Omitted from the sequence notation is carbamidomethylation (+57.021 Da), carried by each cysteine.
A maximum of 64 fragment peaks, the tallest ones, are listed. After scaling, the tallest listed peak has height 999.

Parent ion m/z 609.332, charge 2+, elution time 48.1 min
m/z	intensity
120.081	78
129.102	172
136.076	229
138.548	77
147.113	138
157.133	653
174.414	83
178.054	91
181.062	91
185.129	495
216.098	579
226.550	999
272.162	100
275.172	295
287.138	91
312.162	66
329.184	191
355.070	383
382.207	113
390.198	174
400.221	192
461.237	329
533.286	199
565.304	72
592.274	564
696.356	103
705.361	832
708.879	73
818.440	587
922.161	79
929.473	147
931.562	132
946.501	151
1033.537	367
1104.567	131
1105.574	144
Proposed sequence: LASQLLMADGAK (0.85) or IASQLLMADGAK (0.15)
The I/L forms fit the peaks equally well.
Monoisotopic mass: 1216.6486 Da; Cleavages seen: 10 of 11
Fragment assignments for the leading candidate:
y7: 705.361
a2: 157.133
y8: 818.440
int SQ: 216.098
y6: 592.274
b2: 185.129
y10: 1033.537
y5: 461.237
y3: 275.172
b4: 400.221
int SQL: 329.184
y4: 390.198
y1-H2O: 129.102
y9: 946.501
y9-NH3: 929.473
y11 iso1: 1105.574
y1: 147.113
y11: 1104.567
b4-H2O: 382.207
b3: 272.162
int ASQ: 287.138

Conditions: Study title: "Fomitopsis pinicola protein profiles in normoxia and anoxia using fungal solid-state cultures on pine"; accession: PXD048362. Organism: Fomitopsis pinicola. The proteins had been digested by trypsin. Acquired on Orbitrap Exploris 480.